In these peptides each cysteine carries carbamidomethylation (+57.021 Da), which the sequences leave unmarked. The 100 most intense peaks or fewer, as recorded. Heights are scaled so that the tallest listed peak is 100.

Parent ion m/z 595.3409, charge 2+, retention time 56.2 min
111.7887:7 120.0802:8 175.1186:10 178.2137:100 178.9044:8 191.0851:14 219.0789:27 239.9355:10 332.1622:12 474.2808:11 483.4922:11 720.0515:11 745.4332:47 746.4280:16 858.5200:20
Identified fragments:
| m/z | ion |
|---|---|
| 175.1186 | y1 +R |
| 474.2808 | y3 +GK(+114.04) |
| 745.4332 | y6 +SAI |
| 858.5200 | y7 +L |
| 219.0789 | b2 +SM |
| 332.1622 | b3 +L |
| 191.0851 | a2 |
Peptide candidates:
#1 SMLLSAIGK(+114.04)R (very high)
Mass error: +2.0 ppm | Explained intensity: 45% | From protein: ATP-binding cassette sub-family F member 2 (ABCF2, Q9UG63) | Protein positions: 125-134 | Organism: Homo sapiens | Neutral mass: 1188.667 Da

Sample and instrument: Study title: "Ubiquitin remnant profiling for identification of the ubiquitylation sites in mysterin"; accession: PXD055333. The origin of the sample is Homo sapiens. HEK293T lysates trypsin-digested; K-ε-GG ubiquitin remnant peptides enriched (PTMScan kit); EASY-nLC 1200 C18 120-min gradient; Orbitrap Fusion Lumos DDA, HCD 30%. Experimental condition: strain: HEK293T; material: cells; genotype: mysterin ATPase mutant (K2426A/K2775A) overexpression; extract: K-ε-GG ubiquitin remnant peptide enrichment. The proteins were cleaved with trypsin. Fragmentation: HCD; instrument: Orbitrap Fusion Lumos.